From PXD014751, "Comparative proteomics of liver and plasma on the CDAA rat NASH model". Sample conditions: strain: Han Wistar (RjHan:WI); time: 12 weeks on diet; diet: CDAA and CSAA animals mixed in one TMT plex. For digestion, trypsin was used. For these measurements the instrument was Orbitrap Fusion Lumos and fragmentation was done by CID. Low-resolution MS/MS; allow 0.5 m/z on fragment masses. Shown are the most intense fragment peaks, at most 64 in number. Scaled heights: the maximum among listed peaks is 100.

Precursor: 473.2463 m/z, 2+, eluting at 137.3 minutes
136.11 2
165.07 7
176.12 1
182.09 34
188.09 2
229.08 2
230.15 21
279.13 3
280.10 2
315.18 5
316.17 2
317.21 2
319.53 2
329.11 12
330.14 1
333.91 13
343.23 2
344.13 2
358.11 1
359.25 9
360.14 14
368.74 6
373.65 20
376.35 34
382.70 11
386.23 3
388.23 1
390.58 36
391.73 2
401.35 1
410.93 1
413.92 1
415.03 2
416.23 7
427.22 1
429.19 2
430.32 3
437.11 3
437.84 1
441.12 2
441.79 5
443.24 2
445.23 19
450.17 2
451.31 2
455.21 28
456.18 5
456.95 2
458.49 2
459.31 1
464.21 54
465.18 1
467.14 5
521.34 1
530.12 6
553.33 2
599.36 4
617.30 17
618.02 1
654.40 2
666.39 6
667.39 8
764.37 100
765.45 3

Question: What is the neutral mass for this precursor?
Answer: The expression (m/z − 1.00728) × 2 evaluates to 944.478 Da.

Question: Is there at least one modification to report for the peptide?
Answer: Yes, it has a TMT 6/10/11-plex tag on the N-terminus.

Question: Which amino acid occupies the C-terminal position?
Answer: Residue: tyrosine (Y).

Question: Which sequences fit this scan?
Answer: (+229.16)-SVGGSFY
Estimated probability: 90%

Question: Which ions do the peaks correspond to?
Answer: 182.09 y(1), 329.11 y(2), 530.12 y(5), 617.30 b(5), 764.37 b(6), 165.07 y(1)-NH3, 455.21 b(3)-H2O, 599.36 b(5)-H2O, 445.23 a(3), 464.21 precursor-H2O^2, 456.18 b(3)-H2O M+1, 765.45 b(6) M+1

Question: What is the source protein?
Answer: Presequence translocase associated motor 16 (Pam16, A0A8I5ZMD9), residues 206 to 212; number of other genes with the same peptide: 1.